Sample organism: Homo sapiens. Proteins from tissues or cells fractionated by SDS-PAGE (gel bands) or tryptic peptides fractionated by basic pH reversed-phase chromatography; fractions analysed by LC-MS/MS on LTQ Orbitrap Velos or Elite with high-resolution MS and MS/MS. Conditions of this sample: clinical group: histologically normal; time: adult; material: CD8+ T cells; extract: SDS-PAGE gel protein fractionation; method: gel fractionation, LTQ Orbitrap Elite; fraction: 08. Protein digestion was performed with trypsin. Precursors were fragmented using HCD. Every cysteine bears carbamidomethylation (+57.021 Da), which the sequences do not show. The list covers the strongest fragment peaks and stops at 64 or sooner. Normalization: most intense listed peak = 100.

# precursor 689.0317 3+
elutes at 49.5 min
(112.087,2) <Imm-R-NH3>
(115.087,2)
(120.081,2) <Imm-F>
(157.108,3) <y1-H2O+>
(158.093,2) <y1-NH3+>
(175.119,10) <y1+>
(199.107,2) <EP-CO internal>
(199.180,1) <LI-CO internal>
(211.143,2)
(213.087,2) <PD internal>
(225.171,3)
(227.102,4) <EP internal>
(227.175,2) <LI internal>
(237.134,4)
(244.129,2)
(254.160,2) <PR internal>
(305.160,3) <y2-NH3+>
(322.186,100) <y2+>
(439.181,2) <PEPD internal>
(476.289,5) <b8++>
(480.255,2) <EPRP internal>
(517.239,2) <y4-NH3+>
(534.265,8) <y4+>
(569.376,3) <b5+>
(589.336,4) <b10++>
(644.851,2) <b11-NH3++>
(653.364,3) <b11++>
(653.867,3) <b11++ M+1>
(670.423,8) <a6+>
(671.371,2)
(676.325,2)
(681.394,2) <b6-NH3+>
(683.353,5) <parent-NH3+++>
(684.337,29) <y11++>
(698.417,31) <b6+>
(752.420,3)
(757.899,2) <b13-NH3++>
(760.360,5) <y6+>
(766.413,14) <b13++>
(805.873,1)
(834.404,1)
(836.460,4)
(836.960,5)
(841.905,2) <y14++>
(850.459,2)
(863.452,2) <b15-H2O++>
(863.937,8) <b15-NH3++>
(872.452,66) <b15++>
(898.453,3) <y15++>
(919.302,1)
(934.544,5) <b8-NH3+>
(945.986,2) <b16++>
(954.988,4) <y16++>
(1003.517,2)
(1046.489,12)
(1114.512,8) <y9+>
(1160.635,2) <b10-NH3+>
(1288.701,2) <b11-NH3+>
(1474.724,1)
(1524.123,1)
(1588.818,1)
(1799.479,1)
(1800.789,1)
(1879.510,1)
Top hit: RLISVEPRPEQPEPDFR
ID confidence: high, 99%
Mods: none
Chemical formula: C91H145N27O28
Intensity explained: 86%
Protein match: Unconventional myosin-Ig (MYO1G, B0I1T2)
Position in protein: 989-1005
Precursor neutral mass: 2064.073 Da
Order not fixed by the main ion series: S4-V5, P7-R8, P9-E10, P12-E13, P14-D15